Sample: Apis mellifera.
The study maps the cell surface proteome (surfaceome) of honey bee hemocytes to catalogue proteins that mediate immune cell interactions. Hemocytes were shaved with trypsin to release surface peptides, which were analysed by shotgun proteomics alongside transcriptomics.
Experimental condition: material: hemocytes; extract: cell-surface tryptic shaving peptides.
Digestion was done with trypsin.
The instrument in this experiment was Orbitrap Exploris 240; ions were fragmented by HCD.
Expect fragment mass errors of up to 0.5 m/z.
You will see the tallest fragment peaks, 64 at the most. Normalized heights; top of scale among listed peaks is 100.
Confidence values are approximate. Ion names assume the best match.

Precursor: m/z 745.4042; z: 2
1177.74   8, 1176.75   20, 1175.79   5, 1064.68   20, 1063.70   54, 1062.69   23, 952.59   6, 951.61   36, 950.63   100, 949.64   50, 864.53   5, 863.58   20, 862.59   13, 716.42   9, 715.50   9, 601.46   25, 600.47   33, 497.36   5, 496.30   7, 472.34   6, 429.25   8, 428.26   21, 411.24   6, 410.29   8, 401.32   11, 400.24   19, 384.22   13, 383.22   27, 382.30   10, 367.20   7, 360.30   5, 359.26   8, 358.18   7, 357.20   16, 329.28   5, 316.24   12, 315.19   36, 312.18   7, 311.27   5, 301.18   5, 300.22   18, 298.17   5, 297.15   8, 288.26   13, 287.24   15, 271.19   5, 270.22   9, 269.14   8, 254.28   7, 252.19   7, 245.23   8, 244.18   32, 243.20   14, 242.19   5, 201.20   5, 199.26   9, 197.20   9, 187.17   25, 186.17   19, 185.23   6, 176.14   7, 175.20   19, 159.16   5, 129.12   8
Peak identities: 175.20 y1 | 288.26 y2 | 359.26 y3 | 472.34 y4 | 600.47 y5 | 715.50 y6 | 862.59 y7 | 949.64 y8 | 1062.69 y9 | 1175.79 y10 | 129.12 b2 | 186.17 b3 | 315.19 b4 | 428.26 b5 | 270.22 y2-H2O | 297.15 b4-H2O | 410.29 b5-H2O | 287.24 a4 | 400.24 a5 | 429.25 b5 M+1
Candidate: AGGELISFDQLALR, probability 0.99
Chemical formula: C66H108N18O21; Monoisotopic mass: 1488.7936 Da; Precursor mass error: +0.1 ppm; Bonds covered: 12 of 13; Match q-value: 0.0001; Source protein: Large ribosomal subunit protein eL18 (102654426, A0A7M7GSV9); Observed mass: 1488.794 Da